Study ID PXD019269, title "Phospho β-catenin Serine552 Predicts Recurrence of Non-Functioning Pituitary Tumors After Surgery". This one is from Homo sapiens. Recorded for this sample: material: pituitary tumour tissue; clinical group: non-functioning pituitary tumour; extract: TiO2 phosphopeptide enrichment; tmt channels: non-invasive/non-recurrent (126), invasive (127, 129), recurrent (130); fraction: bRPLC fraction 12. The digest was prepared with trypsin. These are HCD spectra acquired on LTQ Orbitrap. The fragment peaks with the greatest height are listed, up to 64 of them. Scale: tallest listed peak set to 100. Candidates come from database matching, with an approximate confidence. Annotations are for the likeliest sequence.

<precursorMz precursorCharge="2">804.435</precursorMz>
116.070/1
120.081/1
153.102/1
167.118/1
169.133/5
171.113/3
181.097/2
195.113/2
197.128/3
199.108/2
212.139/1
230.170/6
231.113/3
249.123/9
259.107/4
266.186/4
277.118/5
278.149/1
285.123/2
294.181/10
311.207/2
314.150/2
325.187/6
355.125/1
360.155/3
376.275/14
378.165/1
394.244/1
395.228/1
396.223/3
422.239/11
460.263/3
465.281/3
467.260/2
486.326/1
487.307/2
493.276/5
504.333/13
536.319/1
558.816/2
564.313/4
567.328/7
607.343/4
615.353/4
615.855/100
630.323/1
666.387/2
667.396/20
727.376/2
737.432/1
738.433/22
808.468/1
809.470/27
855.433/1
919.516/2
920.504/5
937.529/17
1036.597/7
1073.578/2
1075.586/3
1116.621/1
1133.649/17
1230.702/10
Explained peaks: {"y1": 376.275, "y2": 504.333, "y3": 667.396, "y4": 738.433, "y5": 809.470, "y6": 937.529, "y7": 1036.597, "y8": 1133.649, "y8(2+)": 567.328, "y9": 1230.702, "y9(2+)": 615.855, "b2": 277.118, "b3": 378.165, "y2-H2O": 486.326, "y2-NH3": 487.307, "y6-NH3": 920.504, "y8-NH3": 1116.621, "y8-NH3(2+)": 558.816, "y9-NH3(2+)": 607.343, "b2-H2O": 259.107, "b3-H2O": 360.155, "a2": 249.123, "PP-CO internal": 167.118, "PV-CO internal": 169.133, "TP-CO internal": 171.113, "TP-H2O internal": 181.097, "PP internal": 195.113, "PV internal": 197.128, "TP internal": 199.108, "PPV internal": 294.181, "PVQ internal": 325.187, "TPPV internal": 395.228, "PVQA internal": 396.223, "PPVQ internal": 422.239, "PVQAA internal": 467.260, "PPVQA internal": 493.276, "PPVQAA internal": 564.313, "PVQAAY internal": 630.323, "F immonium": 120.081, "whole tag": 230.170}
Putative IDs:
- EFTPPVQAAYQK(+229.16) 0.99
Modified residues: a TMT 6/10/11-plex tag on K12
Elemental formula: C72[13C]4H115N16[15N]O21
Calculated monoisotopic mass: 1606.8558 Da
Share of listed intensity explained: 89%